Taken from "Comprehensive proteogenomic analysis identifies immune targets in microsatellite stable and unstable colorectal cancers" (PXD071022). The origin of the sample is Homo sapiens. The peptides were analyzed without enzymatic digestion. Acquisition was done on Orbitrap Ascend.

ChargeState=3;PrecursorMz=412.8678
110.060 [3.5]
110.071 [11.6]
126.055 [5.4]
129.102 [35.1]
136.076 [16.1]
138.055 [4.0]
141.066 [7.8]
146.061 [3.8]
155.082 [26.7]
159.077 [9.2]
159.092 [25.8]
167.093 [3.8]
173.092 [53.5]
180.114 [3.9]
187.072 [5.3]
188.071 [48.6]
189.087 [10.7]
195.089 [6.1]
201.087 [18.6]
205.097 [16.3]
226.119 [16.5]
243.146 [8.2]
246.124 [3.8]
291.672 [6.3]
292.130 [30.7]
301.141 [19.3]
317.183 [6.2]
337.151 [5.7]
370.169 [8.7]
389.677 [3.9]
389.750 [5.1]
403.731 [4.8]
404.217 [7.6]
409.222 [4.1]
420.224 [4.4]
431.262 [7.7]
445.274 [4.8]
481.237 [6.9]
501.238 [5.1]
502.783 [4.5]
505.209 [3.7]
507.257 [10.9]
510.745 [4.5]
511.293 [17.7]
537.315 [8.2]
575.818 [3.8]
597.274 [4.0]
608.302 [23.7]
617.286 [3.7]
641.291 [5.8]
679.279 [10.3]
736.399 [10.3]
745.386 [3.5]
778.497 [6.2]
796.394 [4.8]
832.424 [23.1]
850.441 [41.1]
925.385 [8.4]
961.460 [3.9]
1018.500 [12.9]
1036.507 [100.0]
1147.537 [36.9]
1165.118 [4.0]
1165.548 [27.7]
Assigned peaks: y9 = 1036.51, a2 = 173.09, y7 = 850.44, y10-H2O = 1147.54, y2 = 292.13, y10 = 1165.55, immonium W = 159.09, y5 = 608.30, y7-H2O = 832.42, b2 = 201.09, y1 = 205.10, y9-H2O = 1018.50, y4 = 507.26, TS internal = 189.09, y6 = 736.40, EG-CO internal = 159.08, NK internal = 243.15, TSKS internal = 404.22, y8-H2O(2+) = 481.24, KTS internal = 317.18, EG internal = 187.07, KTSK internal = 445.27, y3 = 420.22
Suggested sequence: AEGENKTSKSW (confident, 99%)
Chemical formula: C52H81N15O20
Error: +2.7 ppm
Explained intensity: 58%
Stretches of unproven order: G3-E4